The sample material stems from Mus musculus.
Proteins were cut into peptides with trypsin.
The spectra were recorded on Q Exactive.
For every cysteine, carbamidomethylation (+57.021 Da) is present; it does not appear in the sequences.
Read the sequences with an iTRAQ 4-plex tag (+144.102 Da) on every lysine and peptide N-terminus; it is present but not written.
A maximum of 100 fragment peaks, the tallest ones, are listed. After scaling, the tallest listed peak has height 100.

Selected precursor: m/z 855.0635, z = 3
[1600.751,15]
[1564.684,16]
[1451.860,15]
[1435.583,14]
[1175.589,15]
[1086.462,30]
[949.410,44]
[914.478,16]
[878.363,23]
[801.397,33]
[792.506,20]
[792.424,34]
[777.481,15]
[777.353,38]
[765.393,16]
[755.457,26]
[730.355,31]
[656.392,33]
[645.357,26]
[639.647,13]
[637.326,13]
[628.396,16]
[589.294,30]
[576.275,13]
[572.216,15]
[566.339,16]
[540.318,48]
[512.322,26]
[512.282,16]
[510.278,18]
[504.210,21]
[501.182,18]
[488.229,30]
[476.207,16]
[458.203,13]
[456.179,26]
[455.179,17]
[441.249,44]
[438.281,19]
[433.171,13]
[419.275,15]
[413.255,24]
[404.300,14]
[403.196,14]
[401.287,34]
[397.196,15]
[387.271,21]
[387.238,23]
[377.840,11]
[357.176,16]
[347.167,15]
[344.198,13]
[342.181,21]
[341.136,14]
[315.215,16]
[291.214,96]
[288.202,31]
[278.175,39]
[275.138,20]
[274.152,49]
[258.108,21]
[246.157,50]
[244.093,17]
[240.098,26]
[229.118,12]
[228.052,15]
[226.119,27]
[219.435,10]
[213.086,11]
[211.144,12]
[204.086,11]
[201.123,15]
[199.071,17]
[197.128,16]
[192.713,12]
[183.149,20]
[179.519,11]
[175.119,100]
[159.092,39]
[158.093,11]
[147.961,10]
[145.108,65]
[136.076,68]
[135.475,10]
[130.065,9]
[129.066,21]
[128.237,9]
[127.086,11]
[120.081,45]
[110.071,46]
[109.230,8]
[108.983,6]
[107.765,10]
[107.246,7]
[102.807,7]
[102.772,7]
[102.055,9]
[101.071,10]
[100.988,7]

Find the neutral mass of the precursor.
2562.169 Da [(m/z − 1.00728) × 3].

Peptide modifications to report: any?
No, nothing to report.

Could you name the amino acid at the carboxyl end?
R (arginine).

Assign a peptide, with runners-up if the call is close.
EPGAYDWSSIVQHACELEGDR (good, 90%)

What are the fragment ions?
175.119	y1
136.076	imm Y
145.108	tag ion
246.157	a1
274.152	b1
110.071	imm H
949.410	y8
159.092	imm W
777.353	b6
589.294	y5
1086.462	y9
226.119	PGA internal
878.363	y7
504.210	PGAYD internal
476.207	y4
1600.751	y14
347.167	y3
458.203	y4-H2O
158.093	y1-NH3
101.071	imm Q
102.055	imm E

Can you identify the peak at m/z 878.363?
m/z 878.363 is identified as y7, representing the last 7 residues (CELEGDR), charge 1+.

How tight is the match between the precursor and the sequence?
m/z (calc) = 855.0595; error = +4.7 ppm.

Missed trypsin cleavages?
No site was missed.

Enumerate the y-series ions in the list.
y1, y3, y4, y5, y7, y8, y9 and y14.